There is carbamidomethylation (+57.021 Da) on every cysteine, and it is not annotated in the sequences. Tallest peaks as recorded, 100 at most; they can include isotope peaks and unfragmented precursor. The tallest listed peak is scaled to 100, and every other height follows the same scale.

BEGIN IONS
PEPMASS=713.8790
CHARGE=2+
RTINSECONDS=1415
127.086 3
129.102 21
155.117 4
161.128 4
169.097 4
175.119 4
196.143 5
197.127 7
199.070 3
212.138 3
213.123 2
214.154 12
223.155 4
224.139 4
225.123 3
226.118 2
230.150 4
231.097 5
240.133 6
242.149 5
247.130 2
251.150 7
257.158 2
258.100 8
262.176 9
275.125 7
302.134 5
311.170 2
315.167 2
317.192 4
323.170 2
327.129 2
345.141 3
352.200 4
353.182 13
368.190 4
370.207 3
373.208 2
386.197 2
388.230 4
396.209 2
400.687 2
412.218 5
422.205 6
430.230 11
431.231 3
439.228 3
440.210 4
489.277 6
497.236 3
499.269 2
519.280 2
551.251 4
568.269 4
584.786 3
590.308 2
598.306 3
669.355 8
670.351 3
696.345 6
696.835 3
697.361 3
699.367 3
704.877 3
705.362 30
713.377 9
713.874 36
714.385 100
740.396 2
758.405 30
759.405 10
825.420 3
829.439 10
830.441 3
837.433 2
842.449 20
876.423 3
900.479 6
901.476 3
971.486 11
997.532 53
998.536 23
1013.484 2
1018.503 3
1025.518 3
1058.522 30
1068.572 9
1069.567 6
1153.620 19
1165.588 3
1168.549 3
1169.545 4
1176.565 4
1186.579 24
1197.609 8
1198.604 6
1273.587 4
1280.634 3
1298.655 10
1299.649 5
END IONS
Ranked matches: unidentified
Observed mass: 1425.743 Da

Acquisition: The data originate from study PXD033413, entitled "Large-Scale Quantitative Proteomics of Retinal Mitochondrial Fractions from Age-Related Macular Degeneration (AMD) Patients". Organism of origin: Homo sapiens. Sample details: material: retinal pigment epithelium, organelle-enriched fraction; clinical group: early AMD (Minnesota Grading System stage 2). Proteins were proteolysed with trypsin. These spectra were measured on Orbitrap Fusion Lumos.